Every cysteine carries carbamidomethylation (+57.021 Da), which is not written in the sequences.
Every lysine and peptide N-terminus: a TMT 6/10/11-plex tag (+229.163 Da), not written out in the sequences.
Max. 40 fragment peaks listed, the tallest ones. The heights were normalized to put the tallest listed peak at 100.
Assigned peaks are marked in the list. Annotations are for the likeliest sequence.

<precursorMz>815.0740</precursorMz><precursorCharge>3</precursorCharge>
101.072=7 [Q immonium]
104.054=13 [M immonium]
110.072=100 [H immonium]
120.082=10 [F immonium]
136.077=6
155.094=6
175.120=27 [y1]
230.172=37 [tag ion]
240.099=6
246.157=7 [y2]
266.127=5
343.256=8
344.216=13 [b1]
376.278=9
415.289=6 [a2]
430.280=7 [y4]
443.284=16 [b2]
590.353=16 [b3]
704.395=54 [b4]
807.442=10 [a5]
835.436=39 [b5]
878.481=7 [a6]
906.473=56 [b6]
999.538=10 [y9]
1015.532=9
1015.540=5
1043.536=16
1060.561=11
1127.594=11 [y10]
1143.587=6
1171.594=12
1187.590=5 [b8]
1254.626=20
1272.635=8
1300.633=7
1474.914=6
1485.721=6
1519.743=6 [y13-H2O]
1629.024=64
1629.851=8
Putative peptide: NVFNMAH[Oxidation]QEQGQQQQALAR
Est. probability: 98%
Formula: C99[13C]4H164N33[15N]O33S | Calculated mass: 2442.2025 Da | Error: -1.0 ppm | Bonds covered: 12 of 18 | Source protein: Flavohemoprotein (hmp, P39662) | Organism: Cupriavidus necator | Residues the ladder does not order: H7-Q8, G11-Q15, A16-L17

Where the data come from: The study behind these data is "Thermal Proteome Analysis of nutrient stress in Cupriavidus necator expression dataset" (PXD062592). The analysed material came from Cupriavidus necator H16. Sample details: strain: H16; material: cells. Protease: trypsin. The peptides were measured on Q Exactive. These are deconvoluted peaks, so an ion of higher charge, the precursor included, can appear at its 1+ m/z.